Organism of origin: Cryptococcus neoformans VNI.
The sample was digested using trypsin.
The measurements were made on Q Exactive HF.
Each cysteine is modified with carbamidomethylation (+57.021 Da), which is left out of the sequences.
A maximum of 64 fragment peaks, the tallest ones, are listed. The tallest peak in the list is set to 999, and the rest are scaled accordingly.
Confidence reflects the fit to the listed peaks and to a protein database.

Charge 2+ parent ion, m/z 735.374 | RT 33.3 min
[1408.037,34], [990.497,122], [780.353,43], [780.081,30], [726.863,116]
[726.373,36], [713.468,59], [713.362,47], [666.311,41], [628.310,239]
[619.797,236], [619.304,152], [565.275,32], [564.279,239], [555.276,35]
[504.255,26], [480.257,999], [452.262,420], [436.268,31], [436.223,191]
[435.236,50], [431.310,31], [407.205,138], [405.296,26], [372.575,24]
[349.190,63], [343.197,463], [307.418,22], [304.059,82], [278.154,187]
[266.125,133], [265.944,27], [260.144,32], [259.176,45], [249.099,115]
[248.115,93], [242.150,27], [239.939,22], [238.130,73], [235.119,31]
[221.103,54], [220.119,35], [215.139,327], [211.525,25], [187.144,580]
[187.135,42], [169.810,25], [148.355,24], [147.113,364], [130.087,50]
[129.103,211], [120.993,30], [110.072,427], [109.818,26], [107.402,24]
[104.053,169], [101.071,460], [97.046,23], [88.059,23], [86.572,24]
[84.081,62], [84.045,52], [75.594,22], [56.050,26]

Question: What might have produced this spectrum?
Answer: TIQHPLNTESAMK
Confidence in the match: confident

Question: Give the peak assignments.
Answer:
mz,ion
84.045,immonium E-H2O
84.081,immonium K-NH3
101.071,immonium Q
104.053,immonium M
110.072,immonium H
129.103,y1-H2O
130.087,y1-NH3
147.113,y1
187.144,a2
215.139,b2
235.119,int(HP)
238.130,int(QH-CO)
242.150,int(IQ)
260.144,y2-H2O
266.125,int(QH)
278.154,y2
343.197,b3
349.190,y3
436.223,y4
452.262,a4
480.257,b4
555.276,y10-H2O++
564.279,y10++
619.304,y11-H2O++
619.797,y11-NH3++
628.310,y11++
666.311,y6
726.373,prec-H2O++
726.863,prec-NH3++
780.353,y7
990.497,y9

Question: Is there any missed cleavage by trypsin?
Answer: Missed cleavages: none.